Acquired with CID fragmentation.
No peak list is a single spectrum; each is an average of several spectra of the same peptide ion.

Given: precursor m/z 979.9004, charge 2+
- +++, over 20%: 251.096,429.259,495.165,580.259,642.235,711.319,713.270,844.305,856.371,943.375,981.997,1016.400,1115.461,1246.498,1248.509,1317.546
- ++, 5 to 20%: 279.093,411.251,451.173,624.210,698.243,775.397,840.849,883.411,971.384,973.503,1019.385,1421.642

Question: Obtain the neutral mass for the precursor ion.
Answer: 1957.786 Da; that is (m/z − 1.00728) times 2.

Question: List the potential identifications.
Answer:
* DYTDFAMVC(cam)FENFGDK (99%)

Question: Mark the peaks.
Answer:
- a2, 251.096
- b2, 279.093
- b4, 495.165
- y5, 580.259
- b5-18, 624.210
- b5, 642.235
- b6, 713.270
- y14^2, 840.849
- b7, 844.305
- y7, 856.371
- b8, 943.375
- p-17^2, 971.384
- y8, 1016.400
- y9, 1115.461
- y10, 1246.498
- y11, 1317.546

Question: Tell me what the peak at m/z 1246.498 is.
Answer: Ion: y10. m/z: 1246.498. Corresponds to the last 10 residues (MVCFENFGDK), charge 1+.

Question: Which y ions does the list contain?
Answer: y5, y7, y8, y9, y10, y11 and y14.

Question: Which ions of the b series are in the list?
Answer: b2, b4, b5, b6, b7 and b8.